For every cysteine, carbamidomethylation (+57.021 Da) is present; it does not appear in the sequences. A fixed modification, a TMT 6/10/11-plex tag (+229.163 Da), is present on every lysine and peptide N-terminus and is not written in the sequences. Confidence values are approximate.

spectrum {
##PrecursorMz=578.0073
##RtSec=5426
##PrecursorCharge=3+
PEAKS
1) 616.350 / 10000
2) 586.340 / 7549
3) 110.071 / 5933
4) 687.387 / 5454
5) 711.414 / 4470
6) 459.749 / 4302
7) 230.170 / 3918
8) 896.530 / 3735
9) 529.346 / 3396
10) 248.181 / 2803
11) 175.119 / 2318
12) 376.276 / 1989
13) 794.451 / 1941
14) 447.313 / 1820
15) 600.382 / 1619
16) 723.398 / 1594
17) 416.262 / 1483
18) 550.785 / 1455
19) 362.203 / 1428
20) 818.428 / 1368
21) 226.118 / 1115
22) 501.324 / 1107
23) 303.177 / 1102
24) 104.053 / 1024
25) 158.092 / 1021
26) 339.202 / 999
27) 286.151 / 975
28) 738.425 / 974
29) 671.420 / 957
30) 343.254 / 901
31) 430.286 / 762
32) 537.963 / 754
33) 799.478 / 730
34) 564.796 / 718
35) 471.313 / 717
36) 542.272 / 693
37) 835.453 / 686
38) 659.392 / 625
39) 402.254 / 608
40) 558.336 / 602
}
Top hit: AVADHIPQLVQGVR
Posterior probability: 99%
Monoisotopic mass: 1730.9994 Da
Matched intensity: 37%
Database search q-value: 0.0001
Residues whose order the peaks leave open: A1-A3, V10-V13
Fragment matches:
m/z 110.071: Imm-H
m/z 158.092: y1-NH3
m/z 175.119: y1
m/z 230.170: cleaved tag
m/z 339.202: IPQ internal
m/z 362.203: b5^2
m/z 471.313: b3
m/z 558.336: y5
m/z 586.340: b4
m/z 671.420: y6
m/z 723.398: b5
m/z 799.478: y7
m/z 896.530: y8

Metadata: Organism of origin: Sus scrofa domesticus. Sample conditions: strain: Large White; material: myocardial tissue. The enzyme used for digestion was trypsin. The measurements used Orbitrap Fusion as the mass spectrometer and HCD for fragmentation.